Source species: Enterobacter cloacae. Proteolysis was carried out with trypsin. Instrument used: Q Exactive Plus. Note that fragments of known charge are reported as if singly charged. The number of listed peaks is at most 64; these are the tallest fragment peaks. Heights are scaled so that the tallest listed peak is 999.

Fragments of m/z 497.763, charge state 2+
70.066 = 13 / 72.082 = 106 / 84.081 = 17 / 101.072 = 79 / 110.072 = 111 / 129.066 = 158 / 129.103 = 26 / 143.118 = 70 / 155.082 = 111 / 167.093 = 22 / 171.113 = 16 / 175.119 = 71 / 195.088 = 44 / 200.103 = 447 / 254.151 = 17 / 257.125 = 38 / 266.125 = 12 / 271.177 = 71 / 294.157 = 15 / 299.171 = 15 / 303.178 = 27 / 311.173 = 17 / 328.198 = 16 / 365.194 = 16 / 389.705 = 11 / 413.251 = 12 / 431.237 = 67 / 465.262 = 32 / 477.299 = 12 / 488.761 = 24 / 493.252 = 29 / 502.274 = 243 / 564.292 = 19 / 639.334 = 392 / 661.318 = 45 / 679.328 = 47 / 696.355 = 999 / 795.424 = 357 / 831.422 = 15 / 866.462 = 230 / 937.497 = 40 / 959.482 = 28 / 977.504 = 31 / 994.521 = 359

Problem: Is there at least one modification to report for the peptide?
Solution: Negative.

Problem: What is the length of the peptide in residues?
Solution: Residue count: 10.

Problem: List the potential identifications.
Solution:
* GAAVGHAQQR - 99%

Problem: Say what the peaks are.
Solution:
imm. V 72.08
a2 101.07
imm. H 110.07
b2 129.07
internal-AV-CO 143.12
internal-GH-CO 167.09
internal-AV 171.11
y1 175.12
internal-GH 195.09
b3 200.10
internal-QQ 257.13
internal-GHA 266.13
a4 271.18
internal-VGH 294.16
b4 299.17
y2 303.18
internal-AVGH 365.19
y7-NH3^2 389.71
y3 431.24
precursor-H2O^2 488.76
b6 493.25
y4 502.27
b7 564.29
y5 639.33
y6-NH3 679.33
y6 696.36
y7 795.42
y8 866.46
y9 937.50
precursor 994.52

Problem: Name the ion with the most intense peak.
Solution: The ion observed at m/z 696.355 is y6. It represents the last 6 residues (GHAQQR), charge 1+.

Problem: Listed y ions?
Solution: y1, y2, y3, y4, y5, y6, y7, y8 and y9.

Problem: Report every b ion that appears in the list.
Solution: b2, b3, b4, b6 and b7.